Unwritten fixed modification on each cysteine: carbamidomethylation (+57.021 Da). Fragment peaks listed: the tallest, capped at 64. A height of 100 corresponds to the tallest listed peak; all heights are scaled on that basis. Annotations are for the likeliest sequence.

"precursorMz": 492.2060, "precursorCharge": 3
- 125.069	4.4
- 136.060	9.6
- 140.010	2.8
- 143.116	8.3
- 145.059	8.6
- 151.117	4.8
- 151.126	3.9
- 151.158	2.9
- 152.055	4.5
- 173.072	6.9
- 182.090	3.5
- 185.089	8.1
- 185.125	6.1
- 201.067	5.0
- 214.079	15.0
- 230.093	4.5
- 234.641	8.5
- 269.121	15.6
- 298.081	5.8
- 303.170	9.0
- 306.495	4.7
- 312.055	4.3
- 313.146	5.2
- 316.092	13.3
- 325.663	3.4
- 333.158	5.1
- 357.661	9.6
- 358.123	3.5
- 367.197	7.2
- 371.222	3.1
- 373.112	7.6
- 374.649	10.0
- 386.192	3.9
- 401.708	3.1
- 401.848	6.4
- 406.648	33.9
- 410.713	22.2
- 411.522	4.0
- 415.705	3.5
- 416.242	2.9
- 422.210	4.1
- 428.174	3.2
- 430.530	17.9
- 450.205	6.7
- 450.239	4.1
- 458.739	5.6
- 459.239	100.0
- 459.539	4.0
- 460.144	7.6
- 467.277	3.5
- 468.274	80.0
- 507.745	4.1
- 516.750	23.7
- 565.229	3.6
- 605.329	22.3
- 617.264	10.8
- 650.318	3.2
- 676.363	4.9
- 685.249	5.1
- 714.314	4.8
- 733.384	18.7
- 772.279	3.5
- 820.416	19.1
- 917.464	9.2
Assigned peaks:
ion	m/z
y1	185.125
y3	371.222
y4	468.274
y4²⁺	234.641
y5	605.329
y5²⁺	303.170
y6	676.363
y7	733.384
y7²⁺	367.197
y8	820.416
y8²⁺	410.713
y9	917.464
y9²⁺	459.239
y10²⁺	516.750
b2	145.059
b3	312.055
y8-H2O²⁺	401.708
y10-H2O²⁺	507.745
b3-H3PO4	214.079
b5-H3PO4	460.144
b9-H3PO4	772.279
precursor-H3PO4³⁺	459.539
internal PS	185.089
internal PSGA	313.146
internal PSGAH	450.205
Proposed sequence: SGS(ph)MDPSGAHPSVR(+10)
Assignment confidence: 80%
Competing matches: S(ph)GSMDPSGAHPSVR(+10), probability 20%
Observed mass: 1473.596 Da

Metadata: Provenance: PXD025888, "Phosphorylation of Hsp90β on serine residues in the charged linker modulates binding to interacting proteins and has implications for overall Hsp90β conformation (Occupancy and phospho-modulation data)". The sample is from Homo sapiens. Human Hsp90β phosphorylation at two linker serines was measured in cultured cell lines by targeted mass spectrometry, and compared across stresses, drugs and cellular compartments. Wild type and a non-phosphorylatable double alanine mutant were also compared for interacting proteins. Data were collected on Orbitrap Fusion.